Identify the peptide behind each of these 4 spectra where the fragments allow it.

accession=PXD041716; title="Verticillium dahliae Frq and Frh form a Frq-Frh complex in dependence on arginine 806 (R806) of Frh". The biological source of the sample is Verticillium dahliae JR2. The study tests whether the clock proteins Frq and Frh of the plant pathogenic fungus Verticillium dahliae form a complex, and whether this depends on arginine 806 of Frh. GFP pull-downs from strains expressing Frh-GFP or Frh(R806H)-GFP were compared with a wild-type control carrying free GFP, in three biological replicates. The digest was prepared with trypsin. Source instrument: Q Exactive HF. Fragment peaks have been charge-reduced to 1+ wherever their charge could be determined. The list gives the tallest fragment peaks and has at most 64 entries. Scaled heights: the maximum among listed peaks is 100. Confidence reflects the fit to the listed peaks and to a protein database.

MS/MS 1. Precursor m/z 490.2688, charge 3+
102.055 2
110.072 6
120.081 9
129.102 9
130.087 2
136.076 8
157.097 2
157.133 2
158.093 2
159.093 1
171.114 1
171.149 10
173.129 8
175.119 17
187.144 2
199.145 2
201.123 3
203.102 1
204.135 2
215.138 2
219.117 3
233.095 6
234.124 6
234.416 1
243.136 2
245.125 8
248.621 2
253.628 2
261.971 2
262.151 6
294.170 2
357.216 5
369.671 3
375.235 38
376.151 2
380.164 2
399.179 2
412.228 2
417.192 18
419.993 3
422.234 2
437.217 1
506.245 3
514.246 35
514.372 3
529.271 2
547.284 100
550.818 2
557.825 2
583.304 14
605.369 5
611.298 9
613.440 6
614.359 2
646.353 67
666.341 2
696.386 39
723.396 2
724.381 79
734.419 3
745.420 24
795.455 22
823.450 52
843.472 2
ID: no peptide assigned

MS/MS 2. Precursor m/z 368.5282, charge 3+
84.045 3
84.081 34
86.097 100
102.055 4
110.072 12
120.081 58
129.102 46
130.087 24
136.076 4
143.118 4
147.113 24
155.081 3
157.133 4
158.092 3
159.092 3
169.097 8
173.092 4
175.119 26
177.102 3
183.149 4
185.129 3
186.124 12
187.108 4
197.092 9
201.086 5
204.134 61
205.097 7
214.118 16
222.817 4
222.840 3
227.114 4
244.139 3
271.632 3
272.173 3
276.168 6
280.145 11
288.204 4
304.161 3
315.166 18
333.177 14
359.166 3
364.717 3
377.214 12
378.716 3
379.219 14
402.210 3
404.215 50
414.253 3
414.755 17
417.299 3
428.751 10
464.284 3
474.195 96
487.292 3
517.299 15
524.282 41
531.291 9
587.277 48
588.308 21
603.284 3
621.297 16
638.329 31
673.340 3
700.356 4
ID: SRDDLLAEGK
Confidence in the match: very high
Monoisotopic mass: 1102.5619 Da
Protein: 5-methyltetrahydropteroyltriglutamate--homocysteine S-methyltransferase (BJF96_g7492, A0A2J8FR33)
Peak identities:
m/z 84.045: immonium E-H2O
m/z 84.081: immonium K-NH3
m/z 86.097: immonium L/I
m/z 102.055: immonium E
m/z 129.102: y1-H2O
m/z 130.087: y1-NH3
m/z 147.113: y1
m/z 157.133: int LA-CO
m/z 173.092: int AE-CO
m/z 185.129: int LA
m/z 186.124: y2-H2O
m/z 187.108: y2-NH3
m/z 201.086: int AE
m/z 204.134: y2
m/z 227.114: b2-NH3
m/z 244.139: b2
m/z 315.166: y3-H2O
m/z 333.177: y3
m/z 359.166: b3
m/z 404.215: y4
m/z 474.195: b4
m/z 517.299: y5
m/z 587.277: b5

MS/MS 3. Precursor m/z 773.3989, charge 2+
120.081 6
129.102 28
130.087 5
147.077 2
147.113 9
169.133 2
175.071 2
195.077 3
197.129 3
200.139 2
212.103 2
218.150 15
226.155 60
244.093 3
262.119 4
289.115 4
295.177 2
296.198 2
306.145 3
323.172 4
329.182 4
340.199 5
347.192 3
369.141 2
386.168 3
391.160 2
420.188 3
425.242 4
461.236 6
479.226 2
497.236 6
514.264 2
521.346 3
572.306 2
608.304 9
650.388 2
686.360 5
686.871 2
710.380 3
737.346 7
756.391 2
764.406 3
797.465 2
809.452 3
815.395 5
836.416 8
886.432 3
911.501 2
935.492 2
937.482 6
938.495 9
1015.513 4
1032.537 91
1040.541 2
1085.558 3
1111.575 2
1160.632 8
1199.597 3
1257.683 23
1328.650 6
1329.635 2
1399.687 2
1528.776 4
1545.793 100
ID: SSNPKPVVEFNEAK
Confidence in the match: very high
Monoisotopic mass: 1544.7835 Da
Protein: 5-methyltetrahydropteroyltriglutamate--homocysteine S-methyltransferase (BJF96_g7492, A0A2J8FR33)
Peak identities:
m/z 120.081: immonium F
m/z 129.102: y1-H2O
m/z 130.087: y1-NH3
m/z 147.077: a2
m/z 147.113: y1
m/z 169.133: int PV-CO
m/z 175.071: b2
m/z 197.129: int PV
m/z 200.139: y2-H2O
m/z 212.103: int NP
m/z 218.150: y2
m/z 226.155: int PK
m/z 244.093: int NE
m/z 262.119: int FN
m/z 289.115: b3
m/z 296.198: int PVV
m/z 329.182: y3-H2O
m/z 340.199: int NPK
m/z 347.192: y3
m/z 369.141: b4-NH3
m/z 386.168: b4
m/z 391.160: int EFN
m/z 425.242: int PVVE
m/z 461.236: y4
m/z 497.236: b5-NH3
m/z 514.264: b5
m/z 521.346: int PKPVV
m/z 572.306: y10-NH3 2+
m/z 608.304: y5
m/z 650.388: int PKPVVE
m/z 710.380: b7
m/z 737.346: y6
m/z 809.452: b8
m/z 836.416: y7
m/z 935.492: y8
m/z 938.495: b9
m/z 1015.513: y9-NH3
m/z 1032.537: y9
m/z 1085.558: b10
m/z 1160.632: y10
m/z 1199.597: b11
m/z 1257.683: y11
m/z 1328.650: b12
m/z 1399.687: b13
m/z 1545.793: precursor

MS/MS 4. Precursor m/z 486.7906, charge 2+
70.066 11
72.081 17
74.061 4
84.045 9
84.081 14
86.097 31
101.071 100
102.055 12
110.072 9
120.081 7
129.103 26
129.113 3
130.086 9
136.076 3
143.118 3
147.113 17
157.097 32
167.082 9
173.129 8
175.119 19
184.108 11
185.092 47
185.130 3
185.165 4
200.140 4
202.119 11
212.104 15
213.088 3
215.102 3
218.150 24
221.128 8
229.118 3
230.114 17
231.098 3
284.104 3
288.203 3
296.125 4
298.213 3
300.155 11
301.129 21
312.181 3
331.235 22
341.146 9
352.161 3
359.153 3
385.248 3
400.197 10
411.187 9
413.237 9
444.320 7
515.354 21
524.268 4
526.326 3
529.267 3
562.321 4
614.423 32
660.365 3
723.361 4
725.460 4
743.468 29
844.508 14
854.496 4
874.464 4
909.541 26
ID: [Carbamidomethyl]-ATEVAIIAK
Confidence in the match: high
Monoisotopic mass: 971.5651 Da
Protein: 5-methyltetrahydropteroyltriglutamate--homocysteine S-methyltransferase (BJF96_g7492, A0A2J8FR33)
Peak identities:
m/z 72.081: immonium V
m/z 74.061: immonium T
m/z 84.045: immonium E-H2O
m/z 84.081: immonium K-NH3
m/z 86.097: immonium L/I
m/z 101.071: a1
m/z 102.055: immonium E
m/z 129.103: y1-H2O
m/z 130.086: y1-NH3
m/z 147.113: y1
m/z 185.130: int AI
m/z 200.140: y2-H2O
m/z 202.119: a2
m/z 212.104: b2-H2O
m/z 213.088: int TE-H2O
m/z 218.150: y2
m/z 229.118: int EV
m/z 230.114: b2
m/z 231.098: int TE
m/z 298.213: int AII
m/z 300.155: int EVA
m/z 331.235: y3
m/z 341.146: b3-H2O
m/z 359.153: b3
m/z 413.237: int EVAI
m/z 444.320: y4
m/z 515.354: y5
m/z 529.267: b5
m/z 614.423: y6
m/z 725.460: y7-H2O
m/z 743.468: y7
m/z 844.508: y8